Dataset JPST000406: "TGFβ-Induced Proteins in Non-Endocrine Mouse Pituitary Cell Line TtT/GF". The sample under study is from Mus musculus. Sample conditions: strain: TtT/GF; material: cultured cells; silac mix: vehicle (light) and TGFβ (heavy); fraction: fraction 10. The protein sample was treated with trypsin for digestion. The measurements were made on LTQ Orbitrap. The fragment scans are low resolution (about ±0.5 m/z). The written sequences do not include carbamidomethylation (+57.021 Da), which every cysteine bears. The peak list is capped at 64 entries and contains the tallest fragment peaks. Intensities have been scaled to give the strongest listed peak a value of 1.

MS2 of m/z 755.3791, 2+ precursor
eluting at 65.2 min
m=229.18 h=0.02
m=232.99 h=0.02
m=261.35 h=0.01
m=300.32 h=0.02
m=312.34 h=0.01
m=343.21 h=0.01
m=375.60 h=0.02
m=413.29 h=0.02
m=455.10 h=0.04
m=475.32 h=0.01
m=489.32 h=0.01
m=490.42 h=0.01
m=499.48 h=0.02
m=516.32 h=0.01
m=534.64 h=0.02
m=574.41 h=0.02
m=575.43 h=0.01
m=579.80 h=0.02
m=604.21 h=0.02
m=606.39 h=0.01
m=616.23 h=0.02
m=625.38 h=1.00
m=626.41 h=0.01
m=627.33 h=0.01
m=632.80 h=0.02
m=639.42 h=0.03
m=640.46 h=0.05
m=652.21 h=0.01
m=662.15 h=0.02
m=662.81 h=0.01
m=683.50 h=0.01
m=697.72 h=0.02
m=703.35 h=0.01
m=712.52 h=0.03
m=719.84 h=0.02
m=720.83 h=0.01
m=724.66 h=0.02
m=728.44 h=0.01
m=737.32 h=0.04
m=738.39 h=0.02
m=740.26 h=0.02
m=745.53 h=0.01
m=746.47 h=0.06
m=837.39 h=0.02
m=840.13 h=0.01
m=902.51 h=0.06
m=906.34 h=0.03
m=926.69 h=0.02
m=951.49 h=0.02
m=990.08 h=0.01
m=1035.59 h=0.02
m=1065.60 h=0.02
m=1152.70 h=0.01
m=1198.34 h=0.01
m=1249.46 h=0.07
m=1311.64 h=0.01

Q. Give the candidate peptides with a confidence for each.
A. FLPSYQAVEYMR[Label:13C(6)]
Match probability: 0.99
Lower-ranked matches: -

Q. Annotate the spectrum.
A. a2 (232.99), y4 (604.21), y10 2+ (625.38), precursor-H2O 2+ (746.47), y7 (902.51), b8 (906.34), b9 (1035.59), y8 (1065.60), y10 (1249.46)

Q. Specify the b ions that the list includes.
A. b8 and b9.

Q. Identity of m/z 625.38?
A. The peak at m/z 625.38 is assigned to y10 2+, which represents the last 10 residues (PSYQAVEYMR), charge 2+.

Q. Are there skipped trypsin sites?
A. It has none.

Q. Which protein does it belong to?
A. N(4)-(beta-N-acetylglucosaminyl)-L-asparaginase (Aga, Q64191), residues 266 to 277.